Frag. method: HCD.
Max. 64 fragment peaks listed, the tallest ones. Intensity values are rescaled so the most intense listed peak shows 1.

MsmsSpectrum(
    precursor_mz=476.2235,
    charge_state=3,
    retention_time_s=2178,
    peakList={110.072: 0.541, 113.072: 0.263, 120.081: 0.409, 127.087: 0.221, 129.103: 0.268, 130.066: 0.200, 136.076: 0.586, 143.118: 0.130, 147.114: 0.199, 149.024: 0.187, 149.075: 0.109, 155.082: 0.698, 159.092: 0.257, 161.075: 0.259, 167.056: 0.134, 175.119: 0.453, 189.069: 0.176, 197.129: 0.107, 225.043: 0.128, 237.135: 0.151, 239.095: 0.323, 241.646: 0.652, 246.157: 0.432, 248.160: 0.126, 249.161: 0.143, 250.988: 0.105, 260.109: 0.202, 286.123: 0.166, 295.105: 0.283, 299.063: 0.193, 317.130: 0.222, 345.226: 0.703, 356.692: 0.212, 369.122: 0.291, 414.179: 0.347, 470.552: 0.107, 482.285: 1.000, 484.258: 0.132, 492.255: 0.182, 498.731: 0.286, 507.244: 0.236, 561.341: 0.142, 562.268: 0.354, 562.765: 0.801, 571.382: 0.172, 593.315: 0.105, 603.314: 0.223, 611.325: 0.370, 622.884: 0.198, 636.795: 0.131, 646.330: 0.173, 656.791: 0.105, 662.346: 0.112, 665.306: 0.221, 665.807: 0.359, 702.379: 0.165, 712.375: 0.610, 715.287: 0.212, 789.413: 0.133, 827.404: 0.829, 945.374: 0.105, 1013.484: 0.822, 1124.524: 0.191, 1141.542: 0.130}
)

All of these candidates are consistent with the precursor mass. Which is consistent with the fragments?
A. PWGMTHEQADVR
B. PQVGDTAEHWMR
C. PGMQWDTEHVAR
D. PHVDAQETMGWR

Answer: C

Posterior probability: 0.99
Annotation: 110.072: immonium H | 127.087: a2 | 155.082: b2 | 159.092: immonium W | 161.075: int. GM-28 | 175.119: y1 | 189.069: int. GM | 237.135: int. HV | 241.646: y4^2 | 246.157: y2 | 260.109: int. MQ | 286.123: b3 | 317.130: int. GMQ | 345.226: y3 | 356.692: y6^2 | 414.179: b4 | 470.552: precursor-17^3 | 482.285: y4 | 498.731: y8-17^2 | 507.244: y8^2 | 562.268: y9-18^2 | 562.765: y9-17^2 | 593.315: y5-18 | 611.325: y5 | 636.795: y10^2 | 656.791: y11-17^2 | 665.306: y11^2 | 665.807: y11^2 isotope | 712.375: y6 | 715.287: b6 | 827.404: y7 | 945.374: b8 | 1013.484: y8 | 1124.524: y9-17 | 1141.542: y9